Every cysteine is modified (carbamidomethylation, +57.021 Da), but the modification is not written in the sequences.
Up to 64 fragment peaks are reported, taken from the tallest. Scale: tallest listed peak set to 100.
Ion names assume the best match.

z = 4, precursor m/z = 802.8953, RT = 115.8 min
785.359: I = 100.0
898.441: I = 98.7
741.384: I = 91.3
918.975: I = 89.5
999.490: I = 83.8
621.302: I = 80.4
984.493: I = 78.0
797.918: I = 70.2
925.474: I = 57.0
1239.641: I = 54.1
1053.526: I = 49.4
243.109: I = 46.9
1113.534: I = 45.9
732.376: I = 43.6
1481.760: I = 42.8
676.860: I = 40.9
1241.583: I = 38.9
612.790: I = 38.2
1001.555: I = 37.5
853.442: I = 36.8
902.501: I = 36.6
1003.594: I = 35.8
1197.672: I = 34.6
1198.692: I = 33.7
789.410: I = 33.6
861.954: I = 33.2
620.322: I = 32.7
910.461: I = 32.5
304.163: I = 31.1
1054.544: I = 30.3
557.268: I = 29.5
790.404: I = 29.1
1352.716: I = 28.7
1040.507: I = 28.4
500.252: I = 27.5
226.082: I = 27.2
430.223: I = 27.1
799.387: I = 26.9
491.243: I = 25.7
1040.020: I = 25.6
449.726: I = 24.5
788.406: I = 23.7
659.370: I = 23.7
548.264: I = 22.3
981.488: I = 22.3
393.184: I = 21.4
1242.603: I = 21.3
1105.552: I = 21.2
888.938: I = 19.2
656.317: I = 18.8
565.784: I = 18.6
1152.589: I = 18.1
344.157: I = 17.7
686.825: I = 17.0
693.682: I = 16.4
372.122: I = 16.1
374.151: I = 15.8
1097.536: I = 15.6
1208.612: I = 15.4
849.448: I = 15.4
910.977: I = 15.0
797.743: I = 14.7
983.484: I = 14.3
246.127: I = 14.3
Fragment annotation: 304.163 (y2), 659.370 (y5), 788.406 (y6), 925.474 (y7), 1053.526 (y8), 1152.589 (y9), 1239.641 (y10), 620.322 (y10²⁺), 1352.716 (y11), 676.860 (y11²⁺), 1481.760 (y12), 741.384 (y12²⁺), 797.918 (y13²⁺), 861.954 (y14²⁺), 918.975 (y15²⁺), 984.493 (y16²⁺), 1105.552 (y18²⁺), 430.223 (b3), 656.317 (b5), 785.359 (b6), 393.184 (b6²⁺), 898.441 (b7), 449.726 (b7²⁺), 999.490 (b8), 500.252 (b8²⁺), 1113.534 (b9), 557.268 (b9²⁺), 1241.583 (b10), 621.302 (b10²⁺), 686.825 (b11²⁺), 732.376 (y12-H2O²⁺), 789.410 (y13-NH3²⁺), 853.442 (y14-NH3²⁺), 910.461 (y15-NH3²⁺), 1040.020 (y17-NH3²⁺), 981.488 (b8-H2O), 491.243 (b8-H2O²⁺), 548.264 (b9-H2O²⁺), 612.790 (b10-NH3²⁺), 246.127 (a2), 243.109 (int. NQ), 344.157 (int. TNQ), 374.151 (int. NQM)
Top hit: CLRPEELTNQMNQIEISVQHELLEER
Reliability: very strong, 99%
Lower-ranked matches: none
Formula: C134H222N40O47S2 | Calculated monoisotopic mass: 3207.5652 Da | Mass error: -4.1 ppm | Explained intensity: 78% | Cleavages seen: 19 of 25

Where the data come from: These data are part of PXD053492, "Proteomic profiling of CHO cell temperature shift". Sample from Cricetulus griseus. Conditions of this sample: strain: CHO-K1 (monoclonal antibody producing); material: cells; medium: SFM-II; treatment: 37 °C (no shift). The digest was prepared with trypsin. Instrument: Orbitrap Eclipse (fragmentation by HCD).